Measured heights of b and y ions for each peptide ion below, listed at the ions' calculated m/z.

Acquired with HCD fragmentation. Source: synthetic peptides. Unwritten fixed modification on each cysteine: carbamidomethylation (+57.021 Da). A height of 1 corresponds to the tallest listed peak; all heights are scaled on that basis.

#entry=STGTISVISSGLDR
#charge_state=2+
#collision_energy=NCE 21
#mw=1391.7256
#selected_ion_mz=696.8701
m/z	rel. int.	Ion
175.119	0.05	y1
189.087	0.11	b2
290.146	0.07	y2
347.156	0.28	b4
403.230	0.03	y3
460.240	0.48	b5
523.796	0.02	y10^2
547.283	0.36	y5
574.320	0.02	y11^2
602.830	0.10	y12^2
634.315	0.72	y6
646.341	0.15	b7
653.354	0.02	y13^2
747.400	0.95	y7
759.425	0.11	b8
846.457	0.36	b9
933.500	1.00	y9
1046.584	0.23	y10
1147.632	0.02	y11
1204.653	0.08	y12
//

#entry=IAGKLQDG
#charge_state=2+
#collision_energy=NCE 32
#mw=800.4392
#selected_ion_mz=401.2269
m/z	rel. int.	Ion
185.128	0.28	b2
191.066	0.13	y2
242.150	0.42	b3
319.125	0.30	y3
370.245	0.83	b4
432.209	0.22	y4
560.304	0.13	y5
617.325	0.70	y6
688.362	1.00	y7
//

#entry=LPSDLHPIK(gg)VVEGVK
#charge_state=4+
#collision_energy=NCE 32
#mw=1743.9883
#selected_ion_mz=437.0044
m/z	rel. int.	Ion
147.113	0.86	y1
211.144	0.25	b2
246.181	0.14	y2
266.160	0.03	y5^2
303.203	0.69	y3
380.703	0.07	b7^2
413.203	0.36	b4
432.245	1.00	y4
436.764	0.04	y7^2
483.280	0.03	y12^3
531.314	0.79	y5
541.832	0.68	y9^2
544.642	0.47	y14^3
558.314	0.09	b9^2
607.848	0.02	b10^2
610.362	0.22	y10^2
630.382	0.47	y6
663.346	0.20	b6
666.904	0.14	y11^2
724.417	0.24	y12^2
750.414	0.03	b13^2
760.399	0.16	b7
767.933	0.63	y13^2
872.520	0.27	y7
985.604	0.08	y8
1082.657	0.64	y9
//

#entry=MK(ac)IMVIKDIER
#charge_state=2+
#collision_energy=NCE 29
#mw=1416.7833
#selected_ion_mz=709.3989
m/z	rel. int.	Ion
175.119	0.14	y1
302.153	1.00	b2
304.162	0.03	y2
415.237	0.53	b3
417.246	0.20	y3
436.764	0.02	y7^2
502.284	0.09	y8^2
532.273	0.17	y4
546.278	0.17	b4
558.826	0.27	y9^2
643.879	0.38	y10^2
645.346	0.15	b5
660.367	0.28	y5
758.430	0.04	b6
773.452	0.51	y6
872.520	0.46	y7
1001.552	0.07	b8
1003.560	0.96	y8
1114.636	0.02	b9
1116.645	0.96	y9
1243.679	0.04	b10
1286.750	0.04	y10
//

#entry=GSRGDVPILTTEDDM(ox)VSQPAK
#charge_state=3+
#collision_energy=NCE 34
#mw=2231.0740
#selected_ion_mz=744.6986
m/z	rel. int.	Ion
147.113	0.18	y1
218.150	0.15	y2
315.203	0.98	y3
335.169	0.60	b7^2
391.711	0.12	b8^2
443.261	0.09	y4
448.253	0.09	b9^2
473.210	0.46	b5
530.293	0.27	y5
572.279	0.56	b6
629.362	0.12	y6
669.331	0.03	b7
776.397	0.09	y7
782.416	1.00	b8
891.424	0.14	y8
895.500	0.54	b9
996.547	0.10	b10
1006.451	0.20	y9
1135.494	0.17	y10
1236.541	0.12	y11
1337.589	0.09	y12
//

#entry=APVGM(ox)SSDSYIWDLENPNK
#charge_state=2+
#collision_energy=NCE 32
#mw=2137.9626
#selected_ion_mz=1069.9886
m/z	rel. int.	Ion
147.113	0.04	y1
169.097	0.53	b2
261.156	0.12	y2
268.166	0.12	b3
325.187	0.19	b4
358.208	1.00	y3
472.251	0.50	y4
559.254	0.06	b6
601.294	0.22	y5
714.378	0.34	y6
761.313	0.14	b8
829.405	0.33	y7
848.345	0.06	b9
936.409	0.01	y16^2
1011.409	0.13	b10
1015.484	0.58	y8
1034.470	0.18	y18^2
1124.493	0.21	b11
1128.568	0.27	y9
1291.632	0.13	y10
1310.572	0.02	b12
1378.664	0.21	y11
1425.599	0.09	b13
1493.691	0.12	y12
1580.723	0.14	y13
1667.755	0.21	y14
1781.769	0.02	b16
1814.790	0.02	y15
1871.812	0.08	y16
1970.880	0.02	y17
//

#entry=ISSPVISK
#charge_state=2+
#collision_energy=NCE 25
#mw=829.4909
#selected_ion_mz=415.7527
m/z	rel. int.	Ion
147.113	0.02	y1
201.123	0.27	b2
234.145	0.06	y2
272.179	0.08	y5^2
315.695	0.05	y6^2
347.229	0.11	y3
446.297	0.04	y4
484.277	0.05	b5
543.350	0.30	y5
630.382	0.65	y6
717.414	1.00	y7
//

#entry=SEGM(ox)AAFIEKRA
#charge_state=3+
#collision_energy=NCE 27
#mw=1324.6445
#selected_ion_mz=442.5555
m/z	rel. int.	Ion
217.082	0.32	b2
246.156	0.02	y2
274.103	0.04	b3
308.692	0.04	y5^2
374.251	0.12	y3
382.227	0.07	y6^2
417.745	0.11	y7^2
421.139	0.01	b4
453.264	0.23	y8^2
492.176	0.02	b5
503.294	0.16	y4
526.781	0.09	y9^2
555.292	1.00	y10^2
616.378	0.15	y5
619.814	0.09	y11^2
763.446	0.19	y6
834.483	0.09	y7
905.520	0.12	y8
//

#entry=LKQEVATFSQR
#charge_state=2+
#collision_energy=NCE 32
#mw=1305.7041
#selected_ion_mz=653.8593
m/z	rel. int.	Ion
175.119	0.07	y1
242.186	0.28	b2
303.178	0.03	y2
335.200	0.01	b6^2
370.245	0.20	b3
390.210	0.08	y3
499.287	0.05	b4
533.270	0.02	y9^2
537.278	0.13	y4
597.317	0.32	y10^2
598.356	0.05	b5
638.326	0.25	y5
669.393	0.02	b6
709.363	0.65	y6
808.431	0.44	y7
937.474	0.58	y8
1065.532	1.00	y9
//

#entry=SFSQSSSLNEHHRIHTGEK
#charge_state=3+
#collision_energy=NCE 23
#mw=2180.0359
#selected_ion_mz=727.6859
m/z	rel. int.	Ion
235.108	0.33	b2
322.140	0.08	b3
779.398	0.08	y13^2
822.914	0.33	y14^2
866.430	0.58	y15^2
930.459	0.17	y16^2
973.975	1.00	y17^2
//

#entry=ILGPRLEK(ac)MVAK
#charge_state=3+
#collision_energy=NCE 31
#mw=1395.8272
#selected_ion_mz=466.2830
m/z	rel. int.	Ion
147.113	0.13	y1
218.150	0.18	y2
227.175	0.06	b2
317.218	0.04	y3
448.259	0.03	y4
557.326	0.05	y9^2
585.837	1.00	y10^2
618.364	0.03	y5
642.379	0.63	y11^2
//